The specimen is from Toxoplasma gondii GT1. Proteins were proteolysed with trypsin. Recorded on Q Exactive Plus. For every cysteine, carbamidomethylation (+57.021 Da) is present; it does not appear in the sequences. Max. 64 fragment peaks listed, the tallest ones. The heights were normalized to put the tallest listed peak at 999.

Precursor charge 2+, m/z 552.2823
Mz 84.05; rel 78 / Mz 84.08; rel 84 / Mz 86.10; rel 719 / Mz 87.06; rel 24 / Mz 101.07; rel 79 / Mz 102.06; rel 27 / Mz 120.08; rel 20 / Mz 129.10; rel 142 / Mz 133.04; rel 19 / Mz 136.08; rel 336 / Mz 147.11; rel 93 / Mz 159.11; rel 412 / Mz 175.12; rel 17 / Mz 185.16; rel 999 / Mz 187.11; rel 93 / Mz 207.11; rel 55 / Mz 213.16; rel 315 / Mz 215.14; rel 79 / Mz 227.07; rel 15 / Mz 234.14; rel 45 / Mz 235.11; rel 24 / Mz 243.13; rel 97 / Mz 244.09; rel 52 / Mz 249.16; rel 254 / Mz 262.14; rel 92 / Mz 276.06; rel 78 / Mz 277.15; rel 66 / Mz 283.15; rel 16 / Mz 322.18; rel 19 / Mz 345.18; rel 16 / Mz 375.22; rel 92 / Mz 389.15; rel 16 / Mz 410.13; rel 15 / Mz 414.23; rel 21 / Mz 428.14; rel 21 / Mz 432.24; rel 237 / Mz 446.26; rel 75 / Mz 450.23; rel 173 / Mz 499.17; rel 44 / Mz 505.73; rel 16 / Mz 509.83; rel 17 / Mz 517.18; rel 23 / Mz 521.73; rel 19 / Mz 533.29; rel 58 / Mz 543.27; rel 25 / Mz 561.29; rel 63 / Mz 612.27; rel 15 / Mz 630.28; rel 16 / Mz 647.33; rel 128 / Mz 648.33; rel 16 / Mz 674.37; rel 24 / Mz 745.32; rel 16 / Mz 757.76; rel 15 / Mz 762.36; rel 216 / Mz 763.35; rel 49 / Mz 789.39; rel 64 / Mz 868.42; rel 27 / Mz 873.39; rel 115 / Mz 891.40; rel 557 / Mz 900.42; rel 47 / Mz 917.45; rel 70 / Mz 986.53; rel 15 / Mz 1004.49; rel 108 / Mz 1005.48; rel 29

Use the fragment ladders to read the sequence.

Charge 2+ and m/z 552.2823 put the neutral mass of the precursor at 1102.550 Da.

y ions, from the C-terminus, starting at water plus a proton (19.018):
y1 147.11: +128.09 = K
y2 234.14: +87.03 = S
y4 432.24: +198.10 = possibly P + T (order not shown)
y5 561.29: +129.05 = E
y6 674.37: +113.08 = L/I
y7 789.39: +115.02 = D
y8 917.45: +128.06 = Q
End of the y ladder to MH+: 186.11 = possibly S + V (order not shown)

b ladder as read from the N-terminus, with a proton (1.007) as the base:
b2 187.11: +186.10 = possibly S + V (order not shown)
b? 543.27: +356.16 = an unassigned stretch

That gives <186.10>QDLE<198.10>SK; these steps do not settle the rest. Each L may be isoleucine.

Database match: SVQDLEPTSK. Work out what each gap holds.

SV accounts for the 186.10 gap (calc. 186.100).
PT accounts for the 198.10 gap (calc. 198.100).
Calculated mass 1102.551 Da; observed 1102.550 Da.

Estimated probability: 98%
Fragment annotation:
y1	147.11
y2	234.14
y4	432.24
y5	561.29
y6	674.37
y7	789.39
y8	917.45
b2	187.11
b5	543.27
y1-H2O	129.10
y4-H2O	414.23
y8-NH3	900.42
y8-H2O(2+)	450.23
a2	159.11
imm. E-H2O	84.05
imm. K-NH3	84.08
imm. L/I	86.10
imm. Q	101.07
imm. E	102.06